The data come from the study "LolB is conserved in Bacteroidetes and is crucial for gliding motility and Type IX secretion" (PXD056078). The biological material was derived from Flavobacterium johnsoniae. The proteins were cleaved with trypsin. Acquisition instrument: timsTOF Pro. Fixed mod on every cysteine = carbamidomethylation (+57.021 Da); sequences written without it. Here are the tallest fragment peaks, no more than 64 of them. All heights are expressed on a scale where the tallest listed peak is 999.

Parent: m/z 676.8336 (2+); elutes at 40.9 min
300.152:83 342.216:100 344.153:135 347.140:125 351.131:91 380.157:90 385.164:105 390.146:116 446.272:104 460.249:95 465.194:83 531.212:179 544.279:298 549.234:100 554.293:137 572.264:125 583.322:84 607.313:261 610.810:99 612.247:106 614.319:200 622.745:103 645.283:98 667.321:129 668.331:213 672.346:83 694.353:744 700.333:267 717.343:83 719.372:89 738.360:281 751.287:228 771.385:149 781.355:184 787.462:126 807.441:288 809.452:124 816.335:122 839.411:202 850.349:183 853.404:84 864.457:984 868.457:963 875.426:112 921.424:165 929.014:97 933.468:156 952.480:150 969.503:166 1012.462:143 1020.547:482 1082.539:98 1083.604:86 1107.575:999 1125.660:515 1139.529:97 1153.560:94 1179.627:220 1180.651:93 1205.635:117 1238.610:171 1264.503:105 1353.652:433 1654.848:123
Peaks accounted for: 460.249 = y4 | 607.313 = y5 | 694.353 = y6 | 807.441 = y7 | 864.457 = y8 | 1020.547 = y10 | 1107.575 = y11 | 554.293 = y11²⁺ | 1238.610 = y12 | 390.146 = b4 | 610.810 = y12-H2O²⁺ | 668.331 = precursor-NH3²⁺
Putative peptide: NMSGVGISFGLDR (high)
Intensity explained: 35%
Bonds covered: 9 of 12
Protein: Histidine--tRNA ligase (hisS, A5F9R5)
Location: 354-366
Species: Flavobacterium johnsoniae
Residues whose order the peaks leave open: G10-R13
Probable co-eluting peptide: M[+15.9949]AQTTSDVPITPAGVYSFK/3 at m/z 677.00, with 347.140 = b3 | 544.279 = y4 | 549.234 = b5 | 751.287 = b7 | 868.457 = y8 | 969.503 = y9